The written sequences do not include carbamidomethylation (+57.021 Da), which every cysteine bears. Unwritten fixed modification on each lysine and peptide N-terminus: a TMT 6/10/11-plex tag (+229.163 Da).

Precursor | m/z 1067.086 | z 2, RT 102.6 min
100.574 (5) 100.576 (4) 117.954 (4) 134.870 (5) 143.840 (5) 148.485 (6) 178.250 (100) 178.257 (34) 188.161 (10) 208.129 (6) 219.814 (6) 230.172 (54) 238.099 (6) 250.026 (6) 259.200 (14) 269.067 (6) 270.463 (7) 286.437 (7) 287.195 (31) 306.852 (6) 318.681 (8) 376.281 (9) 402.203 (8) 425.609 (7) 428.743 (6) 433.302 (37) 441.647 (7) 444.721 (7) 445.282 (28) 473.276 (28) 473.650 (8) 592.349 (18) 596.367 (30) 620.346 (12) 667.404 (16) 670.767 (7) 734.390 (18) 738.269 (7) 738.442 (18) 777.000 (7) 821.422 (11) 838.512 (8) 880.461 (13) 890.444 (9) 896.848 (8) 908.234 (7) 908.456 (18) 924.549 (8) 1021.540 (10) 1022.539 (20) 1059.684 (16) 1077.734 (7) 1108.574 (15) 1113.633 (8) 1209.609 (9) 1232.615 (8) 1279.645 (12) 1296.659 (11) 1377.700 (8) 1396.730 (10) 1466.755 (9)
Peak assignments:
- y1 +K, 376.281
- y2 +G, 433.302
- y3 +Y, 596.367
- y4 +A, 667.404
- y5 +A, 738.442
- y7 +SV, 924.549
- b1 +G, 287.195
- b2 +W, 473.276
- b3 +F, 620.346
- b4 +N, 734.390
- b5 +S, 821.422
- b6 +S, 908.456
- b7 +L, 1021.540
- b8 +S, 1108.574
- b10 +TS, 1296.659
- b12 +VA, 1466.755
- b6-H2O, 890.444
- a1, 259.200
- a2, 445.282
- a3, 592.349
- a6, 880.461
- internal-NSSL, 402.203
- intact tag, 230.172
ID: GWFNSSLSTSVAAYGK
Probability correct: 0.99
Modifications: only the fixed ones
Chemical formula: C92[13C]8H151N21[15N]2O28
Cleavages seen: 15 of 15
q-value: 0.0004
From protein: Isoleucine--tRNA ligase (ileS, B8FT35)
Precursor neutral mass: 2132.157 Da
Residues whose order the peaks leave open: none

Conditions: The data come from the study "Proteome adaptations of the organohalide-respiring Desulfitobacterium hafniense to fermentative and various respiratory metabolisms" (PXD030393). Source species: Desulfitobacterium hafniense DCB-2. Recorded for this sample: strain: DCB-2; material: cells; extract: OFF-Gel peptide fraction; fraction: 12. Proteins were digested with trypsin. The instrument was Orbitrap Fusion Lumos, and the fragmentation method was HCD.